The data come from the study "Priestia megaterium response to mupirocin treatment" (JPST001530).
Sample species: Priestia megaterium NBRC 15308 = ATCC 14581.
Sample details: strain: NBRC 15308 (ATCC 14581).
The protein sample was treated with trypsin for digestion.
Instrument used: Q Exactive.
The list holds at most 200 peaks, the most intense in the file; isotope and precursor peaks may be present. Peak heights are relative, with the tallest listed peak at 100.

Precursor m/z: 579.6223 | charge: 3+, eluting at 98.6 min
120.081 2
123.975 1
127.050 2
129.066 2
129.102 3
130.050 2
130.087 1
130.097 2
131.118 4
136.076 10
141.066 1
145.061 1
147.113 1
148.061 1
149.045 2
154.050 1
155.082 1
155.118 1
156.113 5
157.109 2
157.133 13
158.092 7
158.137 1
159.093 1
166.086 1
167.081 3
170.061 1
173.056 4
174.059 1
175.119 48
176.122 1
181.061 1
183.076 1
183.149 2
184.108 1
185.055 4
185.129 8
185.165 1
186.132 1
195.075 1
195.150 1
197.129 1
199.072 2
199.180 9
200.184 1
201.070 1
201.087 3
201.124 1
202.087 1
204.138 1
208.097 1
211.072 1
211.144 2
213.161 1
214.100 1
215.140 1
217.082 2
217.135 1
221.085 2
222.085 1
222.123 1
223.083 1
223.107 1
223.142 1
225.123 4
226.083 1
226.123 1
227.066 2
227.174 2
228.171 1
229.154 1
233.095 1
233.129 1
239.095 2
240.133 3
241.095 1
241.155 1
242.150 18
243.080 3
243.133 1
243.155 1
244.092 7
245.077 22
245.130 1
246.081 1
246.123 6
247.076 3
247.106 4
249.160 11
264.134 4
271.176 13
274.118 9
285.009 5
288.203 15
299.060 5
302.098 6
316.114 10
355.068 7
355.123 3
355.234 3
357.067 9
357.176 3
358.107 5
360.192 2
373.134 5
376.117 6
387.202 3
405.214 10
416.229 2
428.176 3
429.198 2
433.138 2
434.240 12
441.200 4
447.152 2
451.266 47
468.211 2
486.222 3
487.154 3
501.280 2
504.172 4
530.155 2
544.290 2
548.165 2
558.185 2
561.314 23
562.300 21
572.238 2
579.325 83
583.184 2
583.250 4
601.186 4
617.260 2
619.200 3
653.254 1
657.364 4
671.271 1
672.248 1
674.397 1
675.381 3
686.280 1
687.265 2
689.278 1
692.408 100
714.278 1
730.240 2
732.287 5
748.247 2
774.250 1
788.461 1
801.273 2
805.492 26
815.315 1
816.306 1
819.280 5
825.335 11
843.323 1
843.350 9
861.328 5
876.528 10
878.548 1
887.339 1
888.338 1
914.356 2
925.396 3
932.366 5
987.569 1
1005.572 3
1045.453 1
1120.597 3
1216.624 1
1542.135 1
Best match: IAGDEMDEAIIQYIR, probability 0.99
Calculated mass: 1735.8451 Da
Matched intensity: 62%
Bonds covered: 12 of 14
Source protein: Cell shape-determining protein MreB (mreB, A0A0B6ALH1)
Residues: 182-196
Organism: Priestia megaterium
Precursor neutral mass: 1735.845 Da
Order not fixed by the main ion series: I1-A2, I11-Q12
Marked peaks: int AG = 129.066, Imm-Y = 136.076, int GD-CO = 145.061, y1-H2O = 157.109, a2 = 157.133, y1-NH3 = 158.092, a2 isotope = 158.137, int GD = 173.056, int GD isotope = 174.059, y1 = 175.119, y1 isotope = 176.122, int EA-H2O = 183.076, b2 = 185.129, b2 isotope = 186.132, int II-CO = 199.180, int II-CO isotope = 200.184, int EA = 201.087, int DE-CO = 217.082, int DE-H2O = 227.066, int II = 227.174, b3 = 242.150, b3 isotope = 243.155, int AGD = 244.092, int DE = 245.077, int DE isotope = 246.081, int MD = 247.076, y2-NH3 = 271.176, y2 = 288.203, int GDE = 302.098, int DEA = 316.114, int IIQ = 355.234, b4 = 357.176, int DEM-H2O = 358.107, int AGDE = 373.134, int DEM = 376.117, int IQY = 405.214, int DEAI = 429.198, int GDEM = 433.138, y3-NH3 = 434.240, int MDEA = 447.152, y3 = 451.266, b5-H2O = 468.211, b5 = 486.222, y4-H2O = 561.314, y4-NH3 = 562.300, b6 = 617.260, y5-NH3 = 675.381, y5 = 692.408, b7-H2O = 714.278, b7 = 732.287, y6-NH3 = 788.461, y6 = 805.492, b8-H2O = 843.323, b8 = 861.328, y7 = 876.528, b9-H2O = 914.356, b9 = 932.366, y8-H2O = 987.569, y8 = 1005.572, b10 = 1045.453, y9 = 1120.597